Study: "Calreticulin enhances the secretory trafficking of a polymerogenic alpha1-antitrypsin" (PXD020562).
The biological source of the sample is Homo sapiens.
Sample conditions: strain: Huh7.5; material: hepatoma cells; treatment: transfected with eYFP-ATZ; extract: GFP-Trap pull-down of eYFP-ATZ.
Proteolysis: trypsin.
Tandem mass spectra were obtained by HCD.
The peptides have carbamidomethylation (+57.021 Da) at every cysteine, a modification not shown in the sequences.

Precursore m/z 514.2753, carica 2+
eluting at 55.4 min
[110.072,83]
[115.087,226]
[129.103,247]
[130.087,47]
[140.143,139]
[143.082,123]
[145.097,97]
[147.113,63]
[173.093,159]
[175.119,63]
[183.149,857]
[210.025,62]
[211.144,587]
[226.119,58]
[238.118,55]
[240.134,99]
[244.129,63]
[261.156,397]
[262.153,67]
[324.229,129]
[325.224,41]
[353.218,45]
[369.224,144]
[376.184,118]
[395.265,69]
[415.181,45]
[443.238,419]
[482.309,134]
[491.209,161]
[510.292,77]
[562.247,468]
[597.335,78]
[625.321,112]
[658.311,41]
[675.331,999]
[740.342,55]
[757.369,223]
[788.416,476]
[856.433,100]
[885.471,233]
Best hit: AAPLLADDNK
Reliability: 0.99
Chemical formula: C44H74N12O16
Precursor mass error: +1.4 ppm
Intensity explained: 80%
Bond coverage: 8 of 9
Taxon: Homo sapiens
Stretches of unproven order: none
Fragment ions:
- y1, 147.113
- y2, 261.156
- y3, 376.184
- y4, 491.209
- y5, 562.247
- y6, 675.331
- y7, 788.416
- y8, 885.471
- y8^2+, 443.238
- b2, 143.082
- b3, 240.134
- b4, 353.218
- y1-18, 129.103
- y1-17, 130.087
- y2-17, 244.129
- y6-17, 658.311
- a2, 115.087
- a4, 325.224
- internal-PL-28, 183.149
- internal-PL, 211.144
- internal-PLL, 324.229
- internal-APLL, 395.265
- internal-LADD, 415.181
- internal-PLLAD, 510.292
- internal-PLLADD, 625.321
Looks chimeric with: TAVCDIPPR, charge 2, m/z 514.76; its peaks: b2 173.093, y1 175.119, y3 369.224, y4 482.309, y5 597.335, y6 757.369, y7 856.433